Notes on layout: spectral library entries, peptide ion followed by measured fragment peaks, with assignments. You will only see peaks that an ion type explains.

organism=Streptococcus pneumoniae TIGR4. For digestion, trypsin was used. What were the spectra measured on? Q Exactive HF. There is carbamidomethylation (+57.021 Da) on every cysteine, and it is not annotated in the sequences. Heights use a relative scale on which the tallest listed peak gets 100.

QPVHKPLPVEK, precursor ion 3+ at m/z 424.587
	110.071(49.68%) immonium H
	129.102(100.00%) y1-18
	130.086(29.13%) y1-17
	147.112(29.17%) y1
	208.108(36.23%) b2-18
	236.643(12.32%) y4^2
	258.146(31.36%) y2-18
	276.155(41.74%) y2
	286.669(9.29%) b5-18^2
	307.180(15.07%) b3-18
	375.222(16.31%) y3
	444.238(13.69%) b4-18
	445.226(24.44%) b4-17
	472.280(88.53%) y4
	572.328(15.82%) b5-18
	573.315(21.59%) b5-17
	682.421(29.01%) y6
How sure: confident